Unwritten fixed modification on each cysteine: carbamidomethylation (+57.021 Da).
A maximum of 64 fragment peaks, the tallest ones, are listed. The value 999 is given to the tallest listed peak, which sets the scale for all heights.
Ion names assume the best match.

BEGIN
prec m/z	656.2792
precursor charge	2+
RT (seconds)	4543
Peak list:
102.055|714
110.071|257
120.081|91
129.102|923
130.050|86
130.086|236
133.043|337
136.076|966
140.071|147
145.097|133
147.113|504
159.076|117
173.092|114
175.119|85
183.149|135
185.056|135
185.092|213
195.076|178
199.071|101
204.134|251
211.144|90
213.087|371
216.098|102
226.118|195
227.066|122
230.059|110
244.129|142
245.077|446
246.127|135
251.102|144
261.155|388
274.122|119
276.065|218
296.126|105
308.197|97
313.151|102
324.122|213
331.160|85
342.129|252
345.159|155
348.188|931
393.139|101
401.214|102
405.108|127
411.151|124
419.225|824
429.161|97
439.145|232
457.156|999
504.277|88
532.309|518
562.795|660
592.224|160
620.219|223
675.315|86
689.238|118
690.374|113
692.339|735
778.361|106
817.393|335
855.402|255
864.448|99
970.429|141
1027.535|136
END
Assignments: b4 (457.156) | imm. Y (136.076) | y3 (348.188) | y1-H2O (129.102) | y4 (419.225) | y6 (692.339) | imm. E (102.055) | y5 (532.309) | y1 (147.113) | internal ED (245.077) | y2 (261.155) | b2 (213.087) | imm. C(cam) (133.043) | y7 (855.402) | b3 (342.129) | y1-NH3 (130.086) | b4-H2O (439.145) | b5 (620.219) | b3-H2O (324.122) | a2 (185.092) | b2-H2O (195.076) | a5 (592.224) | internal CLA (345.159) | y2-NH3 (244.129) | y8 (970.429) | internal CL-CO (246.127) | internal ED-H2O (227.066) | internal CL (274.122) | internal AS (159.076) | y4-H2O (401.214) | a4 (429.161) | y6-NH3 (675.315) | y3-NH3 (331.160)
Best hit: (pyro)-QTEDYCLASNK
How sure: 99%
PTMs: cyclisation to pyroglutamate on the N-terminus
Molecular formula: C54H82N14O22S
Theoretical neutral mass: 1310.5449 Da
Mass error: -0.8 ppm
Taxon: Homo sapiens
Order taken from the database: Q1-T2

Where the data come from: The sample was taken from Homo sapiens. Digested with trypsin. The peptide ions were fragmented by HCD.